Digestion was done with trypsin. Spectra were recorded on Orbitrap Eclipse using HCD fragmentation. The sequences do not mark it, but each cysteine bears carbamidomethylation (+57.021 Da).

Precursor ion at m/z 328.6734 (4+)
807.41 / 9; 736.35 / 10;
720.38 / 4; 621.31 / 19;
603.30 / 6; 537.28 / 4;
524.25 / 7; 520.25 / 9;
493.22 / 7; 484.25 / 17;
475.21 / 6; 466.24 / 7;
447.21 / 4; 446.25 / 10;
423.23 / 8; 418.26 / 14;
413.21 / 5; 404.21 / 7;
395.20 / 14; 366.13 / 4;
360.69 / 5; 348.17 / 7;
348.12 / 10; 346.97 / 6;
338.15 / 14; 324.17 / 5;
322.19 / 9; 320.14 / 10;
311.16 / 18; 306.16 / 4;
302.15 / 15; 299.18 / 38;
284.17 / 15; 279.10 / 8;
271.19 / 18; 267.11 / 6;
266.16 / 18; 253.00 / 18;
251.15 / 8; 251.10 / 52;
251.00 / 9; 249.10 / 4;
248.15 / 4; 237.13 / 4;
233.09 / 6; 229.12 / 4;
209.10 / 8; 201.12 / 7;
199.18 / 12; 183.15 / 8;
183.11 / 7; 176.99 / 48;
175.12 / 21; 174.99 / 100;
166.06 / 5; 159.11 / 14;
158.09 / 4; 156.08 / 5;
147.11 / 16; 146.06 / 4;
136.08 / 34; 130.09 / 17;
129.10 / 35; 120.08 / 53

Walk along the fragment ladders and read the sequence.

A precursor at m/z 328.6734 with charge 4+ means a neutral mass of 1310.664 Da.

y series, read from the C-terminus, beginning at water plus a proton (19.018):
y1 147.11: +128.09 = K
y2 284.17: +137.06 = H
y3 413.21: +129.04 = E
y4 484.25: +71.04 = A
y5 621.31: +137.06 = H
y6 720.38: +99.07 = V
y7 807.41: +87.03 = S
From: last y ion; to: whole peptide (MH+); difference: 504.26 = a gap that this step does not resolve

That gives {504.26}SVHAEHK; these steps do not settle the rest.

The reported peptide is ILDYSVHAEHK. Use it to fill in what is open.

The gap of 504.26 is ILDY, calculated 504.258.
Whole peptide: calculated 1310.662 Da, measured 1310.664.

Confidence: 99%
Assigned peaks: 129.10 -> y1-H2O | 130.09 -> y1-NH3 | 136.08 -> imm. Y | 147.11 -> y1 | 199.18 -> a2 | 266.16 -> y2-H2O | 284.17 -> y2 | 302.15 -> y5-H2O^2 | 311.16 -> y5^2 | 320.14 -> int. HAE-H2O | 324.17 -> y8^3 | 338.15 -> int. HAE | 348.12 -> int. DYS-H2O | 360.69 -> y6^2 | 366.13 -> int. DYS | 395.20 -> y3-H2O | 404.21 -> y7^2 | 413.21 -> y3 | 466.24 -> y4-H2O | 475.21 -> int. HAEH | 484.25 -> y4 | 603.30 -> y5-H2O | 621.31 -> y5 | 720.38 -> y6 | 807.41 -> y7